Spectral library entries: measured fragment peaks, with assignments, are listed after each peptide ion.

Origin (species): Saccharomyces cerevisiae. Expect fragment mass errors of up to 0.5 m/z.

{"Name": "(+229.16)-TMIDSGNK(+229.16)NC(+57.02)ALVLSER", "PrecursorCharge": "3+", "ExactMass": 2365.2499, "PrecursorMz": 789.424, "m_z": [230.2, 331.2, 374.2, 391.3, 462.3, 487.3, 504.4, 547.5, 575.4, 603.4, 653.7, 662.2, 690.4, 691.4, 692.4, 710.7, 716.5, 737.5, 738.3, 745.1, 759.3, 767.1, 768.2, 769.5, 773.8, 775.1, 776.7, 777.6, 778.4, 779.8, 783.9, 812.6, 826.3, 830.7, 839.4, 868.8, 873.7, 882.9, 896.9, 918.5, 923.9, 932.6, 947.5, 948.5, 953.6, 980.1, 989.1, 1010.5, 1018.9, 1023.7, 1032.6, 1060.3, 1061.4, 1062.5, 1069.5, 1083.1, 1087.7, 1088.8, 1096.9, 1098.3, 1105.3, 1106.2, 1107.2, 1522.8], "ab": [2, 4, 2, 3, 6, 2, 4, 2, 5, 3, 6, 2, 44, 14, 2, 12, 2, 2, 2, 2, 6, 3, 3, 2, 2, 9, 3, 4, 5, 4, 4, 2, 14, 11, 100, 3, 2, 25, 10, 2, 4, 27, 3, 3, 9, 2, 13, 2, 14, 3, 4, 2, 5, 2, 15, 3, 8, 10, 21, 12, 32, 35, 32, 2], "label": ["", "b1", "", "y3", "b2", "y4-NH3", "y4", "", "b3", "y5", "b8++", "", "b4", "b4 isotope", "", "b9++", "y6", "", "", "", "b5-H2O", "y11++", "", "", "", "", "", "b5", "", "", "", "", "b11++", "", "y13++", "", "", "b12++", "y14++", "", "", "", "y8", "", "", "", "", "", "y16++", "", "", "", "y9", "y9 isotope", "", "", "b16-H2O++", "", "b16++", "", "", "", "", ""]}
Certainty: near certain

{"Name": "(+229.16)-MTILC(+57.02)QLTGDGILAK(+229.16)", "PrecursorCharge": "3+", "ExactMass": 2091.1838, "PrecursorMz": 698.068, "m_z": [376.2, 377.3, 429.4, 444.1, 446.2, 447.3, 448.3, 512.2, 516.7, 542.3, 543.4, 545.2, 546.2, 557.3, 559.6, 560.4, 561.4, 562.4, 575.3, 585.4, 586.6, 587.4, 596.0, 615.6, 629.0, 641.9, 655.7, 666.5, 670.5, 672.7, 673.5, 680.4, 681.5, 682.6, 685.3, 686.6, 688.4, 689.5, 710.7, 730.5, 744.4, 753.4, 758.4, 767.4, 774.7, 806.3, 814.6, 815.4, 823.9, 833.6, 845.5, 846.3, 848.5, 850.5, 858.3, 859.5, 879.9, 902.4, 976.4, 977.4, 1089.5, 1090.5, 1190.6, 1191.5], "ab": [33, 5, 2, 1, 1, 41, 10, 1, 1, 3, 2, 3, 2, 2, 4, 46, 14, 2, 4, 1, 1, 1, 10, 3, 1, 1, 1, 1, 2, 1, 3, 5, 2, 5, 1, 5, 5, 4, 25, 2, 6, 11, 6, 100, 1, 1, 4, 2, 77, 1, 3, 1, 2, 3, 1, 70, 1, 2, 2, 1, 4, 3, 1, 1], "label": ["y1", "y1 isotope", "y2-H2O", "", "", "y2", "y2 isotope", "", "", "y3-H2O", "", "b7++", "", "", "", "y3", "y3 isotope", "", "b3", "", "", "", "b8++", "", "", "", "", "", "b4-H2O", "", "y4", "", "", "", "", "", "b4", "", "b11++", "y5", "", "", "", "", "", "", "b13-H2O++", "", "b13++", "", "y6", "y6 isotope", "", "", "", "", "", "", "b6", "b6 isotope", "b7", "b7 isotope", "", ""]}
Certainty: near certain

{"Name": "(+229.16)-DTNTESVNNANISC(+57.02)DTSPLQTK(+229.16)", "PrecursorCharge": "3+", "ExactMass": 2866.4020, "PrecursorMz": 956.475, "m_z": [376.3, 408.5, 452.1, 477.4, 478.4, 605.4, 606.6, 638.9, 674.9, 683.9, 740.6, 743.7, 752.4, 788.0, 790.5, 791.5, 795.8, 797.5, 798.7, 815.6, 816.6, 817.7, 833.1, 877.5, 889.6, 890.5, 902.6, 903.6, 939.1, 945.7, 974.9, 976.5, 977.6, 983.8, 984.7, 1003.6, 1004.7, 1010.1, 1018.2, 1019.1, 1027.6, 1040.7, 1090.5, 1091.5, 1118.6, 1119.6, 1188.0, 1196.4, 1197.2, 1205.6, 1238.8, 1247.4, 1275.6, 1276.6, 1278.5, 1279.5, 1348.6, 1365.6, 1366.6, 1367.6, 1390.6, 1502.7, 1503.7, 1504.7], "ab": [10, 10, 6, 21, 8, 11, 5, 19, 10, 20, 8, 12, 100, 6, 13, 8, 5, 18, 5, 48, 34, 7, 6, 5, 7, 6, 14, 12, 15, 31, 5, 17, 12, 11, 11, 5, 5, 13, 11, 15, 12, 6, 5, 5, 6, 5, 7, 5, 6, 4, 7, 28, 9, 10, 5, 5, 6, 12, 18, 10, 7, 14, 21, 12], "label": ["y1", "y5++", "", "y2", "y2 isotope", "y3", "y3 isotope", "", "", "", "", "", "", "y12-H2O++", "b5", "b5 isotope", "", "", "", "y5", "", "", "", "b6", "y14++", "", "y6", "", "", "", "", "b7", "b7 isotope", "b16++", "", "y7", "", "", "b17-H2O++", "", "", "", "b8", "b8 isotope", "y8", "y8 isotope", "", "", "", "", "", "", "b10", "", "", "", "y10-NH3", "y10", "", "", "", "b12", "", ""]}
Certainty: near certain